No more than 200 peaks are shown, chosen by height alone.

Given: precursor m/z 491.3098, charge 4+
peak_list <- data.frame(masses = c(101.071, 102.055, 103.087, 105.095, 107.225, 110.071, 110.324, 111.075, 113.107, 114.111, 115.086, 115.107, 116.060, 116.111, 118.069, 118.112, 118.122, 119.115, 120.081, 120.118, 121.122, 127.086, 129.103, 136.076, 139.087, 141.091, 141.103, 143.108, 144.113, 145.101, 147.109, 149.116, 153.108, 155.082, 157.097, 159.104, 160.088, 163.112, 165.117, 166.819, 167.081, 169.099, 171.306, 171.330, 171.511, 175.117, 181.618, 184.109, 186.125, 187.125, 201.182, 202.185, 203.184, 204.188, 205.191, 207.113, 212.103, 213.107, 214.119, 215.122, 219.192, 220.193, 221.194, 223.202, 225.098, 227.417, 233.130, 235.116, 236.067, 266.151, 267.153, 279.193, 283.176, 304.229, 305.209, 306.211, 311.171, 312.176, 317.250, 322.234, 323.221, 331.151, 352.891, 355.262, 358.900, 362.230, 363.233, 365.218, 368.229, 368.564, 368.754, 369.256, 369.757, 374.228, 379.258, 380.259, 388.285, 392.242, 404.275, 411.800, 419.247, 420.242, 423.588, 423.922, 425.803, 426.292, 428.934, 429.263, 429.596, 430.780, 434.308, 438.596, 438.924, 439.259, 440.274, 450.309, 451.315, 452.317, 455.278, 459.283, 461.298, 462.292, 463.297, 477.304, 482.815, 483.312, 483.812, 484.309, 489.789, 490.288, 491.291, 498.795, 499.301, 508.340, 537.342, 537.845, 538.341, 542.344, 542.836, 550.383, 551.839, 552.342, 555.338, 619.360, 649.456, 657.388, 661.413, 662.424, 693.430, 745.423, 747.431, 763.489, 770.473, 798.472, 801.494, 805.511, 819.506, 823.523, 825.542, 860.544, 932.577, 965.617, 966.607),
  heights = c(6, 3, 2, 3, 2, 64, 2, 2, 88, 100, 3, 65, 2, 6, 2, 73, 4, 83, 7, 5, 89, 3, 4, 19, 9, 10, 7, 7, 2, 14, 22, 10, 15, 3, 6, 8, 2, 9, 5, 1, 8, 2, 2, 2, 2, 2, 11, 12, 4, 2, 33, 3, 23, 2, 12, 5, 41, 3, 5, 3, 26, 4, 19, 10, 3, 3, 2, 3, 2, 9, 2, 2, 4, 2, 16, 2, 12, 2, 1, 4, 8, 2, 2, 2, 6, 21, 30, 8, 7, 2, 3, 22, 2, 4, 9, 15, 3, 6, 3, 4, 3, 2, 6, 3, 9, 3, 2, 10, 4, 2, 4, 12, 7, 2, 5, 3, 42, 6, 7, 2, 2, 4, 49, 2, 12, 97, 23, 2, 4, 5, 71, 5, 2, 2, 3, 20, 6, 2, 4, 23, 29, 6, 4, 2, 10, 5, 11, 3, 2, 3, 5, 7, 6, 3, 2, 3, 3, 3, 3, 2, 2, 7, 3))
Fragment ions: 451.32 (y1 +K(itraq8)), 550.38 (y2 +V), 649.46 (y3 +V), 763.49 (y4 +N), 860.54 (y5 +P), 430.78 (y5²⁺), 369.26 (b1²⁺ +(itraq8)-K(itraq8)), 425.80 (b2²⁺ +L), 965.62 (b3 +D), 483.31 (b3²⁺), 551.84 (b4²⁺ +H), 368.23 (b4³⁺), 657.39 (b6²⁺ +PN), 438.60 (b6³⁺), 542.84 (b4-H2O²⁺), 311.17 (internal PNV), 110.07 (immonium H), 305.21 (whole tag), 113.11 (tag reporter), 114.11 (tag reporter), 115.11 (tag reporter), 116.11 (tag reporter), 118.11 (tag reporter), 118.12 (tag reporter), 119.12 (tag reporter), 120.12 (tag reporter), 121.12 (tag reporter), 111.08 (immonium H iso1), 306.21 (whole tag iso1), 312.18 (internal PNV iso1), 368.56 (b4³⁺ iso1), 369.76 (b1²⁺ iso1), 452.32 (y1 iso1), 483.81 (b3²⁺ iso1), 552.34 (b4²⁺ iso1)
Possible sequences:
  (itraq8)-K(itraq8)LDHPNVVK(itraq8)	0.99
PTMs: an iTRAQ 8-plex tag on the N-terminus, an iTRAQ 8-plex tag on K1 and an iTRAQ 8-plex tag on K9
Formula: C68[13C]21H152N23[15N]3O22
Calculated mass: 1961.2190 Da
Mass error: -4.5 ppm
Explained intensity: 51%
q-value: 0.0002
Residues whose order the peaks leave open: none

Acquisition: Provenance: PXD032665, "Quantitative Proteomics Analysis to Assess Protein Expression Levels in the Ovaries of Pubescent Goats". Source organism: Capra hircus. Recorded for this sample: strain: Anhui white goat; material: ovary; itraq mix: prepubertal and pubertal ovaries. The peptides result from digestion with trypsin. Which instrument? Q Exactive HF.